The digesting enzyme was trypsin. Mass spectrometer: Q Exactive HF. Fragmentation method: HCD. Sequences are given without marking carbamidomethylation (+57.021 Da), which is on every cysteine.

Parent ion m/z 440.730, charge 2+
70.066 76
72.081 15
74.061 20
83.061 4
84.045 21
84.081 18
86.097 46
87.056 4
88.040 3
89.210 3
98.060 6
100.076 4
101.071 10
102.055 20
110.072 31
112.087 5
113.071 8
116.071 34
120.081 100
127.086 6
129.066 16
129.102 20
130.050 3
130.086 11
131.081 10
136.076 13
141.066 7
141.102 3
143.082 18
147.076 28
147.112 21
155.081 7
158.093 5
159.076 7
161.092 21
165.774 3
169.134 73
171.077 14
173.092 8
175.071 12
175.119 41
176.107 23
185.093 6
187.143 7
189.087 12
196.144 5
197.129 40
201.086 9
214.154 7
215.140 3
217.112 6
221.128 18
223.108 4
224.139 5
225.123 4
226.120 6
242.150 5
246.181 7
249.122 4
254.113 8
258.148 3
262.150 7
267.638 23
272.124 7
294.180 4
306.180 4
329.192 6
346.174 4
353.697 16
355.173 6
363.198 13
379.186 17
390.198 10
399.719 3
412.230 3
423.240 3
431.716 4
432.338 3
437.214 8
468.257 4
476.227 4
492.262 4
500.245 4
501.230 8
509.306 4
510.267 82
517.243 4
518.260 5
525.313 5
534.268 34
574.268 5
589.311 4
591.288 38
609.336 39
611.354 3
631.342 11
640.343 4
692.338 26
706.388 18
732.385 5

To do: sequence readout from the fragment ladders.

The precursor has m/z 440.730 and charge 2+, which gives a neutral mass of 879.445 Da.

y ions: C-terminus first, starting mass water plus a proton (19.018):
y1 175.119: +156.101 = R
y2 262.150: +87.031 = S
y3 363.198: +101.048 = T
y4 510.267: +147.069 = F
y5 609.336: +99.069 = V
y6 706.388: +97.052 = P
Beyond the last y ion, up to the whole peptide (MH+): 174.06 = possibly S + S

Reading the b ions from the N-terminus, with a proton (1.007) as the start:
b2 175.071: +174.064 = possibly S + S
b3 272.124: +97.053 = P
b5 518.260: +246.136 = a mass that would fit F + V
What remains between the final b ion and the whole peptide (MH+, less water)? 344.18 = residues not identified by this step

Partial sequence: <174.064>PVFTSR.

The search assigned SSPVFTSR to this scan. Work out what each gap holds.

The gap of 174.064 is SS, calculated 174.064.
Calculated mass 879.445 Da; observed 879.445 Da.

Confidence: near certain
What each peak is: 70.066 (P immonium); 72.081 (V immonium); 74.061 (T immonium); 112.087 (R-NH3 immonium); 120.081 (F immonium); 147.076 (a2); 158.093 (y1-NH3); 175.071 (b2); 175.119 (y1); 254.113 (b3-H2O); 262.150 (y2); 272.124 (b3); 346.174 (y3-NH3); 353.697 (y6++); 363.198 (y3); 500.245 (b5-H2O); 510.267 (y4); 518.260 (b5); 609.336 (y5); 706.388 (y6)